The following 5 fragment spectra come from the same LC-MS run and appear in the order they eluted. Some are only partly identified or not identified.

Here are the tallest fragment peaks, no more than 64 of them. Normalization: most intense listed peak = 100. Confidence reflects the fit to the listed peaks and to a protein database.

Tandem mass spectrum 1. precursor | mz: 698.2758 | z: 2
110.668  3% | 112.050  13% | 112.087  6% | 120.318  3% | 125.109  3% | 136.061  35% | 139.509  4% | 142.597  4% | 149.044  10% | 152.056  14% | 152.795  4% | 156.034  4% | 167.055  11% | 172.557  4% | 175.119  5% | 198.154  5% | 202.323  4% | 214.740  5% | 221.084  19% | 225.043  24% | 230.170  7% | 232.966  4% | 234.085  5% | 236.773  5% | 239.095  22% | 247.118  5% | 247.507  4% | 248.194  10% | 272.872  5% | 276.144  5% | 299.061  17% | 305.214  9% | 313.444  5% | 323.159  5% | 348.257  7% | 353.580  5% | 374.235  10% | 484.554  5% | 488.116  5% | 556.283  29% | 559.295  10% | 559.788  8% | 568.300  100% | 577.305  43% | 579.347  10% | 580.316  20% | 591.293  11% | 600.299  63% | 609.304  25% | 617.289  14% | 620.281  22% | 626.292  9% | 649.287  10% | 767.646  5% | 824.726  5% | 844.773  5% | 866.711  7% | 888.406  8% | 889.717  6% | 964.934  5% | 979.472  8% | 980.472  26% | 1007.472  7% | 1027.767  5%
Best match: [TMTpro]-S[Phospho]HS[Phospho]PM[Oxidation]SNR
ID confidence: 0.90
Alternatives: none close
Labelled peaks:
110.668  3% "?" | 112.050  13% "?" | 112.087  6% "Imm-R-NH3" | 120.318  3% "?" | 125.109  3% "?" | 136.061  35% "?" | 139.509  4% "?" | 142.597  4% "?" | 149.044  10% "?" | 152.056  14% "?" | 152.795  4% "?" | 156.034  4% "?" | 167.055  11% "?" | 172.557  4% "?" | 175.119  5% "y1" | 198.154  5% "?" | 202.323  4% "?" | 214.740  5% "?" | 221.084  19% "?" | 225.043  24% "?" | 230.170  7% "?" | 232.966  4% "?" | 234.085  5% "?" | 236.773  5% "?" | 239.095  22% "?" | 247.118  5% "?" | 247.507  4% "?" | 248.194  10% "?" | 272.872  5% "?" | 276.144  5% "?" | 299.061  17% "?" | 305.214  9% "intact tag" | 313.444  5% "?" | 323.159  5% "?" | 348.257  7% "?" | 353.580  5% "?" | 374.235  10% "?" | 484.554  5% "?" | 488.116  5% "?" | 556.283  29% "y5-CH4SO" | 559.295  10% "?" | 559.788  8% "?" | 568.300  100% "?" | 577.305  43% "?" | 579.347  10% "?" | 580.316  20% "?" | 591.293  11% "?" | 600.299  63% "?" | 609.304  25% "?" | 617.289  14% "?" | 620.281  22% "y5" | 626.292  9% "?" | 649.287  10% "parent-H3PO4^2" | 767.646  5% "?" | 824.726  5% "?" | 844.773  5% "?" | 866.711  7% "?" | 888.406  8% "?" | 889.717  6% "?" | 964.934  5% "?" | 979.472  8% "?" | 980.472  26% "?" | 1007.472  7% "?" | 1027.767  5% "?"

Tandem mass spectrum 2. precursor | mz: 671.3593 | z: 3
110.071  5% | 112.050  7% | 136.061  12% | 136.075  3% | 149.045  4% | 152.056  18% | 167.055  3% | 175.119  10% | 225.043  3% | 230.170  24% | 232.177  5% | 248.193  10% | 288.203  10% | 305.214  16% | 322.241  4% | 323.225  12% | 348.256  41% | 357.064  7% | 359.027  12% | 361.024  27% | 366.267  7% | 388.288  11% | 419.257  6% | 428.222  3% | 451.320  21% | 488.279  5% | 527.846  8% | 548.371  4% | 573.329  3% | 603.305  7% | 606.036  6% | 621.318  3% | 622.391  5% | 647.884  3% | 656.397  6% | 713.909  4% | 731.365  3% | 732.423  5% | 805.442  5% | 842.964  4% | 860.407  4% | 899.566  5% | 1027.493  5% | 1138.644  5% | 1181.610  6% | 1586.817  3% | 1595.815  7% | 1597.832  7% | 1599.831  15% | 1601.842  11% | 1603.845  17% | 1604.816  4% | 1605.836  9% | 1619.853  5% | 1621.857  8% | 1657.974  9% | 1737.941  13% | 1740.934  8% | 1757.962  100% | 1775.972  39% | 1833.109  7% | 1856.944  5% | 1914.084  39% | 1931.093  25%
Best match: [TMTpro]-NS[Phospho]DQEGGGK[TMTpro]K[TMTpro]
ID confidence: 0.90
Alternatives: none close
Labelled peaks:
110.071  5% "?" | 112.050  7% "?" | 136.061  12% "?" | 136.075  3% "?" | 149.045  4% "?" | 152.056  18% "?" | 167.055  3% "?" | 175.119  10% "?" | 225.043  3% "?" | 230.170  24% "?" | 232.177  5% "?" | 248.193  10% "?" | 288.203  10% "?" | 305.214  16% "intact tag" | 322.241  4% "?" | 323.225  12% "?" | 348.256  41% "?" | 357.064  7% "?" | 359.027  12% "?" | 361.024  27% "?" | 366.267  7% "?" | 388.288  11% "?" | 419.257  6% "b1" | 428.222  3% "?" | 451.320  21% "y1" | 488.279  5% "b2-H3PO4" | 527.846  8% "y5^2" | 548.371  4% "?" | 573.329  3% "?" | 603.305  7% "b3-H3PO4" | 606.036  6% "?" | 621.318  3% "?" | 622.391  5% "?" | 647.884  3% "y7-NH3^2" | 656.397  6% "y7^2" | 713.909  4% "y8^2" | 731.365  3% "b4-H3PO4" | 732.423  5% "?" | 805.442  5% "?" | 842.964  4% "?" | 860.407  4% "b5-H3PO4" | 899.566  5% "?" | 1027.493  5% "?" | 1138.644  5% "?" | 1181.610  6% "?" | 1586.817  3% "?" | 1595.815  7% "?" | 1597.832  7% "?" | 1599.831  15% "?" | 1601.842  11% "?" | 1603.845  17% "?" | 1604.816  4% "?" | 1605.836  9% "?" | 1619.853  5% "?" | 1621.857  8% "?" | 1657.974  9% "?" | 1737.941  13% "?" | 1740.934  8% "?" | 1757.962  100% "?" | 1775.972  39% "?" | 1833.109  7% "?" | 1856.944  5% "?" | 1914.084  39% "?" | 1931.093  25% "?"

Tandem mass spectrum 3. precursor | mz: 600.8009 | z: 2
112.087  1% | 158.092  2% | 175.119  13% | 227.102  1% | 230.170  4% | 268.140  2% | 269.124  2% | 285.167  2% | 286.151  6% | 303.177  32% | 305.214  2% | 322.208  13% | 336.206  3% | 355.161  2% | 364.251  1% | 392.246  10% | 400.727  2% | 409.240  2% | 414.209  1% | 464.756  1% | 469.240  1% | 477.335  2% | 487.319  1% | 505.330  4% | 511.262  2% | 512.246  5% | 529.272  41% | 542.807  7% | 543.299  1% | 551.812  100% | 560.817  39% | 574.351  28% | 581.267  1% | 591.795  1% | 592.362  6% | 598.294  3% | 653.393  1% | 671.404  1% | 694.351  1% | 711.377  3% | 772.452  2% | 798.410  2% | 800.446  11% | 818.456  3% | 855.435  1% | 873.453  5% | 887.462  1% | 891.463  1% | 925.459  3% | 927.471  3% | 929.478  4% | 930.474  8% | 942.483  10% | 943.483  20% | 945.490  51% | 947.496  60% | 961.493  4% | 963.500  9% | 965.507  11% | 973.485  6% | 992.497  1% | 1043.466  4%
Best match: [TMTpro]-SIS[Phospho]PEQR
ID confidence: 0.99
Alternatives: none close
Labelled peaks:
112.087  1% "Imm-R-NH3" | 158.092  2% "y1-NH3" | 175.119  13% "y1" | 227.102  1% "int PE" | 230.170  4% "?" | 268.140  2% "?" | 269.124  2% "?" | 285.167  2% "y2-H2O" | 286.151  6% "y2-NH3" | 303.177  32% "y2" | 305.214  2% "intact tag" | 322.208  13% "?" | 336.206  3% "?" | 355.161  2% "int PEQ" | 364.251  1% "a1" | 392.246  10% "b1" | 400.727  2% "?" | 409.240  2% "?" | 414.209  1% "y3-H2O" | 464.756  1% "?" | 469.240  1% "?" | 477.335  2% "a2" | 487.319  1% "b2-H2O" | 505.330  4% "b2" | 511.262  2% "y4-H2O" | 512.246  5% "y4-NH3" | 529.272  41% "y4" | 542.807  7% "?" | 543.299  1% "?" | 551.812  100% "parent-H3PO4^2" | 560.817  39% "?" | 574.351  28% "b3-H3PO4" | 581.267  1% "?" | 591.795  1% "parent-H2O^2" | 592.362  6% "?" | 598.294  3% "y5-H3PO4" | 653.393  1% "?" | 671.404  1% "b4-H3PO4" | 694.351  1% "?" | 711.377  3% "y6-H3PO4" | 772.452  2% "?" | 798.410  2% "?" | 800.446  11% "b5-H3PO4" | 818.456  3% "?" | 855.435  1% "?" | 873.453  5% "?" | 887.462  1% "?" | 891.463  1% "?" | 925.459  3% "?" | 927.471  3% "?" | 929.478  4% "?" | 930.474  8% "?" | 942.483  10% "?" | 943.483  20% "?" | 945.490  51% "?" | 947.496  60% "?" | 961.493  4% "?" | 963.500  9% "?" | 965.507  11% "?" | 973.485  6% "?" | 992.497  1% "?" | 1043.466  4% "?"

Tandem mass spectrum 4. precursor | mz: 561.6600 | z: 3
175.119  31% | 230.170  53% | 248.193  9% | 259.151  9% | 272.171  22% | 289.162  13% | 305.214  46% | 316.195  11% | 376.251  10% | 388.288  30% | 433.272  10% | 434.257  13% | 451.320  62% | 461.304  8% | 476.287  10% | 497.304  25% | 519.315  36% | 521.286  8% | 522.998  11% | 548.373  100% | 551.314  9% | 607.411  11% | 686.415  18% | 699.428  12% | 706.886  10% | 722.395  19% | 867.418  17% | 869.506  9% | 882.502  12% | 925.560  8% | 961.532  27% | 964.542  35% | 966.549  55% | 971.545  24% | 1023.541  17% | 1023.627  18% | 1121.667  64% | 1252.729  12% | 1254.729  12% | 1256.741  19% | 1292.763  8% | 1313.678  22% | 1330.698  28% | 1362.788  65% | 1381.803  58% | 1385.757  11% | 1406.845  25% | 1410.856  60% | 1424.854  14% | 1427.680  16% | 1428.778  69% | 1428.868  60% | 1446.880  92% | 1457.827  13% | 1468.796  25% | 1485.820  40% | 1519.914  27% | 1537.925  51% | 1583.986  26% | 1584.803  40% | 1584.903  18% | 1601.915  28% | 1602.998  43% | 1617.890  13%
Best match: [TMTpro]-K[TMTpro]SGSS[Phospho]PK[TMTpro]
ID confidence: 0.70
Alternatives: [TMTpro]-K[TMTpro]SGS[Phospho]SPK[TMTpro], 0.15
Labelled peaks (best match):
175.119  31% "?" | 230.170  53% "?" | 248.193  9% "?" | 259.151  9% "?" | 272.171  22% "?" | 289.162  13% "?" | 305.214  46% "intact tag" | 316.195  11% "?" | 376.251  10% "?" | 388.288  30% "?" | 433.272  10% "?" | 434.257  13% "?" | 451.320  62% "y1" | 461.304  8% "?" | 476.287  10% "b4-NH3^2" | 497.304  25% "?" | 519.315  36% "b5-H3PO4^2" | 521.286  8% "?" | 522.998  11% "?" | 548.373  100% "y2" | 551.314  9% "?" | 607.411  11% "?" | 686.415  18% "?" | 699.428  12% "?" | 706.886  10% "?" | 722.395  19% "?" | 867.418  17% "?" | 869.506  9% "?" | 882.502  12% "?" | 925.560  8% "?" | 961.532  27% "?" | 964.542  35% "?" | 966.549  55% "?" | 971.545  24% "?" | 1023.541  17% "?" | 1023.627  18% "?" | 1121.667  64% "?" | 1252.729  12% "?" | 1254.729  12% "?" | 1256.741  19% "?" | 1292.763  8% "?" | 1313.678  22% "?" | 1330.698  28% "?" | 1362.788  65% "?" | 1381.803  58% "?" | 1385.757  11% "?" | 1406.845  25% "?" | 1410.856  60% "?" | 1424.854  14% "?" | 1427.680  16% "?" | 1428.778  69% "?" | 1428.868  60% "?" | 1446.880  92% "?" | 1457.827  13% "?" | 1468.796  25% "?" | 1485.820  40% "?" | 1519.914  27% "?" | 1537.925  51% "?" | 1583.986  26% "?" | 1584.803  40% "?" | 1584.903  18% "?" | 1601.915  28% "?" | 1602.998  43% "?" | 1617.890  13% "?"

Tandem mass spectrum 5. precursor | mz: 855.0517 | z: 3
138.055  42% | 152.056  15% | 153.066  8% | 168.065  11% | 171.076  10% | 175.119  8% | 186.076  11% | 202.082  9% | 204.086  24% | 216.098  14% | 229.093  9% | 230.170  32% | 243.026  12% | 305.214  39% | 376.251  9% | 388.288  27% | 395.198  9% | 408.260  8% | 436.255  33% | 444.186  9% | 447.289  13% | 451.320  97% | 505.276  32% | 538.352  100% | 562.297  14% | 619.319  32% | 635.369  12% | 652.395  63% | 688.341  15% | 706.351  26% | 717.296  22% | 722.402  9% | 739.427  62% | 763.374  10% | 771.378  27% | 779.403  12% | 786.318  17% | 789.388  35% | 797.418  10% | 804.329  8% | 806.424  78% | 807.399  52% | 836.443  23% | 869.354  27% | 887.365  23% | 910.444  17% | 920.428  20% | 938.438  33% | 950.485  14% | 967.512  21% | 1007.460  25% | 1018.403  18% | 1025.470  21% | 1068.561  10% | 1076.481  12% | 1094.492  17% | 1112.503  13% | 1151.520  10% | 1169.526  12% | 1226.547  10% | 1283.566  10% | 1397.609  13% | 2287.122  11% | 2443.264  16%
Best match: [TMTpro]-MS[Phospho]GGSTMSSGGGNTNNSNSK[TMTpro]
ID confidence: 0.99
Alternatives: none close
Labelled peaks:
138.055  42% "?" | 152.056  15% "?" | 153.066  8% "?" | 168.065  11% "?" | 171.076  10% "?" | 175.119  8% "?" | 186.076  11% "?" | 202.082  9% "int NS" | 204.086  24% "?" | 216.098  14% "int NT" | 229.093  9% "int NN" | 230.170  32% "?" | 243.026  12% "?" | 305.214  39% "intact tag" | 376.251  9% "?" | 388.288  27% "?" | 395.198  9% "?" | 408.260  8% "a1" | 436.255  33% "b1" | 444.186  9% "int NTNN" | 447.289  13% "?" | 451.320  97% "y1" | 505.276  32% "b2-H3PO4" | 538.352  100% "y2" | 562.297  14% "b3-H3PO4" | 619.319  32% "b4-H3PO4" | 635.369  12% "y3-NH3" | 652.395  63% "y3" | 688.341  15% "?" | 706.351  26% "b5-H3PO4" | 717.296  22% "b4" | 722.402  9% "y4-NH3" | 739.427  62% "y4" | 763.374  10% "?" | 771.378  27% "?" | 779.403  12% "?" | 786.318  17% "b5-H2O" | 789.388  35% "?" | 797.418  10% "?" | 804.329  8% "b5" | 806.424  78% "?" | 807.399  52% "b6-H3PO4" | 836.443  23% "y5-NH3" | 869.354  27% "?" | 887.365  23% "b6-H2O" | 910.444  17% "?" | 920.428  20% "?" | 938.438  33% "b7-H3PO4" | 950.485  14% "y6-NH3" | 967.512  21% "y6" | 1007.460  25% "?" | 1018.403  18% "b7-H2O" | 1025.470  21% "b8-H3PO4" | 1068.561  10% "y7" | 1076.481  12% "?" | 1094.492  17% "?" | 1112.503  13% "b9-H3PO4" | 1151.520  10% "?" | 1169.526  12% "b10-H3PO4" | 1226.547  10% "b11-H3PO4" | 1283.566  10% "b12-H3PO4" | 1397.609  13% "b13-H3PO4" | 2287.122  11% "?" | 2443.264  16% "?"

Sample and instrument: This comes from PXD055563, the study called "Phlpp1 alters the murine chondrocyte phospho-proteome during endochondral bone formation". The sample was obtained from Mus musculus. The study asks whether the phosphatases Phlpp1 and Phlpp2 regulate endochondral ossification and how their loss changes chondrocyte signaling. Chondrocytes from wild type, Phlpp1-/-, Phlpp2-/- and Phlpp1/2 double knockout mice were profiled by TMTpro-multiplexed total and phospho-proteomics, alongside transcriptomics. Conditions of this sample: material: chondrocytes; extract: phosphopeptide enriched (Fe-NTA); fraction: 09. The peptides come from proteins digested with trypsin. Measured on Orbitrap Fusion Lumos.